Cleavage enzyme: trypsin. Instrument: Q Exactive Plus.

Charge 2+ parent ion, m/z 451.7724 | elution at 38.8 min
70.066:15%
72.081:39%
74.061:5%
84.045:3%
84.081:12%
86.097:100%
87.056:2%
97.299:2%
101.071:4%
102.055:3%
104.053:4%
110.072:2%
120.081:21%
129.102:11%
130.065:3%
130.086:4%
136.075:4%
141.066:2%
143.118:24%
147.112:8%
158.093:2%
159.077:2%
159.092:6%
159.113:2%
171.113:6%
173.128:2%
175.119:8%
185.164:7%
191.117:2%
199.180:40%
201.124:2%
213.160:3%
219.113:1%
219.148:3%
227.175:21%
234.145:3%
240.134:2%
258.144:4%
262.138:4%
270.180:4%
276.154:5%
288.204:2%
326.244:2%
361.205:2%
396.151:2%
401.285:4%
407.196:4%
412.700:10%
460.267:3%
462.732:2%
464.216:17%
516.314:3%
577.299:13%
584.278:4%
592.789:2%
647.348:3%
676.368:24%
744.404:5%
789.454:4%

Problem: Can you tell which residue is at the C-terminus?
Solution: K, lysine.

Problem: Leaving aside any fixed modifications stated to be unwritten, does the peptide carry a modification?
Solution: No modification to report.

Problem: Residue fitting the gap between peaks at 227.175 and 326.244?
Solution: The peaks are 99.069 apart, matching valine (V) with residue mass 99.068.

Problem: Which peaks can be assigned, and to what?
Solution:
147.112: y1
276.154: y2
407.196: y3
464.216: y4
577.299: y5
676.368: y6
789.454: y7
227.175: b2
326.244: b3
129.102: y1-H2O
130.086: y1-NH3
258.144: y2-H2O
199.180: a2
143.118: internal IG-CO
171.113: internal IG
185.164: internal LV-CO
213.160: internal LV
270.180: internal VIG
72.081: imm V
84.045: imm E-H2O
84.081: imm K-NH3
86.097: imm L/I
102.055: imm E
104.053: imm M

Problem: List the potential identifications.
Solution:
1. LLVIGMEK (confident, 99%)

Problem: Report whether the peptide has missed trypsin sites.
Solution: None were missed.

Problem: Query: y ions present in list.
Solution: y1, y2, y3, y4, y5, y6 and y7.